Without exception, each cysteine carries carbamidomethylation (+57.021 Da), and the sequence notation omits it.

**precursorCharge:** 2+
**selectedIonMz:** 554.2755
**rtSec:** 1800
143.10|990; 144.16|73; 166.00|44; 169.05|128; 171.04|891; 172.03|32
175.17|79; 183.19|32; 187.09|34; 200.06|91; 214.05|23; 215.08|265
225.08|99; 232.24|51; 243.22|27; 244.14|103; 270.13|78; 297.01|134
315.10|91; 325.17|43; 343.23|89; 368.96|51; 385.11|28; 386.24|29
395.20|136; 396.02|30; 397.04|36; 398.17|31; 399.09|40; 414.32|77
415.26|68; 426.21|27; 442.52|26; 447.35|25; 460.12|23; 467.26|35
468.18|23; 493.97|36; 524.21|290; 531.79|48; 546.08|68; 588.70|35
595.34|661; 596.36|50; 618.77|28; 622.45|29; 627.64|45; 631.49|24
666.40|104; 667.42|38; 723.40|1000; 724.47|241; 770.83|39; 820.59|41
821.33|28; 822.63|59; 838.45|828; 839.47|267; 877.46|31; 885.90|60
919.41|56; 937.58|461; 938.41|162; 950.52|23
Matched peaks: y1 175.17 | y2 232.24 | y3 395.20 | y4 524.21 | y5 595.34 | y6 666.40 | y7 723.40 | y8 838.45 | y9 937.58 | b2 171.04 | y2-NH3 215.08 | y9-H2O 919.41 | a2 143.10 | a5 414.32 | y3 isotope 396.02 | y5 isotope 596.36 | y6 isotope 667.42 | y7 isotope 724.47 | y8 isotope 839.47 | y9 isotope 938.41
Peptide matches: {"AVVDGAAEYGR": "99%"}
Monoisotopic mass: 1106.5356 Da
Intensity explained: 76%
Bond coverage: 9 of 10
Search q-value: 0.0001
Order taken from the database: A1-V2

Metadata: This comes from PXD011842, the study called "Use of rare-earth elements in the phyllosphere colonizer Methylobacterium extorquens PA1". The origin of the sample is Methylorubrum extorquens PA1. The peptides result from digestion with trypsin. Peptides were fragmented with HCD and the spectra were recorded on Orbitrap Fusion. Fragments were measured at unit resolution, so match them within 0.5 m/z.